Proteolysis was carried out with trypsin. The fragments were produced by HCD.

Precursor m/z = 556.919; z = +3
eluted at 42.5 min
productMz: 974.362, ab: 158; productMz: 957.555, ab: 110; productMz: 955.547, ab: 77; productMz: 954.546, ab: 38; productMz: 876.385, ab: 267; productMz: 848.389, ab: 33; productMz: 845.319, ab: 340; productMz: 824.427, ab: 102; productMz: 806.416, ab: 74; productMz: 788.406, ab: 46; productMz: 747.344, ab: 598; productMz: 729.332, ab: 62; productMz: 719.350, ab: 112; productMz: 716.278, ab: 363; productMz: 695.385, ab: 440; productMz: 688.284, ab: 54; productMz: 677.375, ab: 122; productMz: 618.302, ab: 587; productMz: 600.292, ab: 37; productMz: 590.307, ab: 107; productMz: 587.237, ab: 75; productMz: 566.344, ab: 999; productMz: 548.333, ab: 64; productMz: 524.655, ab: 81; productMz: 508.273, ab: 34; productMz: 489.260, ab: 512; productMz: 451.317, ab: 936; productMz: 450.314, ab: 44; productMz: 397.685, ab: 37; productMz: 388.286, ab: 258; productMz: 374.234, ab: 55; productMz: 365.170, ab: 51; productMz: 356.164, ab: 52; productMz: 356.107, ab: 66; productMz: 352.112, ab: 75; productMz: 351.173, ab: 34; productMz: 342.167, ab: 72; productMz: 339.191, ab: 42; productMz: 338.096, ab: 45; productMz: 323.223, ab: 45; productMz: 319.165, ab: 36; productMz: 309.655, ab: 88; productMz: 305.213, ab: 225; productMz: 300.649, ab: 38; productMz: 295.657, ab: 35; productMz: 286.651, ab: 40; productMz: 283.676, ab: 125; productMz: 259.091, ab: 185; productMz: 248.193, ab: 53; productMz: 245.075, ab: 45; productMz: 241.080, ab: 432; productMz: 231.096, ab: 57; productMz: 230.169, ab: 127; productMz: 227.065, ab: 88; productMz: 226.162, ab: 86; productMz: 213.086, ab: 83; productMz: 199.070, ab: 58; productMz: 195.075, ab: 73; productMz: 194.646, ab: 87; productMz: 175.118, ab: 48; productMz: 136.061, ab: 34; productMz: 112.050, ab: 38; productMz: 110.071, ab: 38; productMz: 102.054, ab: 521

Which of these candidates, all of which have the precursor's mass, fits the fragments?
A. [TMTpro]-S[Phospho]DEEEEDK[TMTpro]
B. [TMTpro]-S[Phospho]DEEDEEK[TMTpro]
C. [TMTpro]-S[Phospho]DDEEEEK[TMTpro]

[TMTpro]-S[Phospho]DEEEEDK[TMTpro], option A. Ion types: b and y; matched: 10 for A, 6 for B and 3 for C.

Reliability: very strong
Ion assignments:
102.05  Imm-E
226.16  y1++
227.07  int DE-H2O
231.10  int EE-CO
241.08  int EE-H2O
245.08  int DE
259.09  int EE
283.68  y2++
305.21  tag ion
339.19  y3-H2O++
451.32  y1
489.26  b2-H3PO4
548.33  y2-H2O
566.34  y2
587.24  b2
618.30  b3-H3PO4
677.38  y3-H2O
688.28  a3
695.39  y3
716.28  b3
747.34  b4-H3PO4
806.42  y4-H2O
824.43  y4
845.32  b4
876.39  b5-H3PO4
974.36  b5